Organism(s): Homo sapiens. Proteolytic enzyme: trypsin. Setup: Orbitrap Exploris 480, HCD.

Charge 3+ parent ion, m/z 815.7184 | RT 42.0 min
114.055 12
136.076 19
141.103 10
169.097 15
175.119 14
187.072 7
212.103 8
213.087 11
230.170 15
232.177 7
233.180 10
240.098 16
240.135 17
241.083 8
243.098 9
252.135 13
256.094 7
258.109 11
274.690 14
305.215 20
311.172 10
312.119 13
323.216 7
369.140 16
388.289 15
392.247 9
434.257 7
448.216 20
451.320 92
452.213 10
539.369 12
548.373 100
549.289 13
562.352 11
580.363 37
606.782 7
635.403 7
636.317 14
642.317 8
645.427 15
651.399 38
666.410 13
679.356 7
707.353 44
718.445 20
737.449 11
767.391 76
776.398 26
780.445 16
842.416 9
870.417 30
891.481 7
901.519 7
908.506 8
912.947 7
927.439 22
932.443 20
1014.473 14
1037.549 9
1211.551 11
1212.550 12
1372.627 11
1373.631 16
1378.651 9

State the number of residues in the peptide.
16 residues in total.

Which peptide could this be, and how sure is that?
(+304.21)-EDSAYGSQS(+79.97)VEQEAEK(+304.21)
Probability correct: 0.95
Competing matches: (+304.21)-EDSAYGS(+79.97)QSVEQEAEK(+304.21) - 0.05
The site of the modification is ambiguous.

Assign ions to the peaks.
y1 451.320, y2 580.363, y3 651.399, y4 780.445, y5 908.506, y6 1037.549, b1 434.257, b2 549.289, b3 636.317, b4 707.353, b5 870.417, b6 927.439, b7 1014.473, y2-H2O 562.352, y5-NH3 891.481, b9-H3PO4 1211.551, a4 679.356, immonium Y 136.076, whole tag 305.215, b9-H3PO4 isotope 1212.550

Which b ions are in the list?
b1, b2, b3, b4, b5, b6 and b7.

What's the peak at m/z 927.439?
m/z 927.439 is b6: the first 6 residues (EDSAYG), charge 1+.

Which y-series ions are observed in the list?
y1, y2, y3, y4, y5 and y6.

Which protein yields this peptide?
Nuclear factor NF-kappa-B p100 subunit (NFKB2, Q00653), residues 864 to 879.